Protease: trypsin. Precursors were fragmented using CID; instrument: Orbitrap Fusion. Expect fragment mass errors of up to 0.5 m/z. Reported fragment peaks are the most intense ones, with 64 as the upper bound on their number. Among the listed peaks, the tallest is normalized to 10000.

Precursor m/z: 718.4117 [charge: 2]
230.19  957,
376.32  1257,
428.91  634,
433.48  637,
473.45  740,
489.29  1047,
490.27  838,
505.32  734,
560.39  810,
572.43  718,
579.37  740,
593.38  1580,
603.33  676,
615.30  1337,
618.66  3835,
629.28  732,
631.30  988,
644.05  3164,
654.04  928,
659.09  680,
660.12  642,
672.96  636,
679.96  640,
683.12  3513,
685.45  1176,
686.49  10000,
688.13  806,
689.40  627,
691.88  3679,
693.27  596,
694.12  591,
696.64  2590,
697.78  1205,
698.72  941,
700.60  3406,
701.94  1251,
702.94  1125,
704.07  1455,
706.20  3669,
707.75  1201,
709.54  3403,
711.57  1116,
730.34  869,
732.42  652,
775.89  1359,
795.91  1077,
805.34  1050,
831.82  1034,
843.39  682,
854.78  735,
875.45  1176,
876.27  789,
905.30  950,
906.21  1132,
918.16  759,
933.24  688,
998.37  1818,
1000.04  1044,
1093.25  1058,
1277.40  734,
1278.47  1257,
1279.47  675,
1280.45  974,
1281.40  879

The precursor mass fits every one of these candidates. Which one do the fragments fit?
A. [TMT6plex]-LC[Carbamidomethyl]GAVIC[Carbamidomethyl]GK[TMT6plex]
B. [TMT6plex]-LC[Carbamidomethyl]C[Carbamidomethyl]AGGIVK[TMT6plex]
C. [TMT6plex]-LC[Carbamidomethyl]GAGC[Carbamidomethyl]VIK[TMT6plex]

Option A.

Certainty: 99%
Assigned peaks: 706.20 y4 | 709.54 prec-H2O++ | 593.38 y3 | 376.32 y1 | 805.34 y5 | 631.30 b4 | 730.34 b5 | 560.39 b3 | 843.39 b6 | 603.33 a4 | 433.48 y2 | 689.40 y4-NH3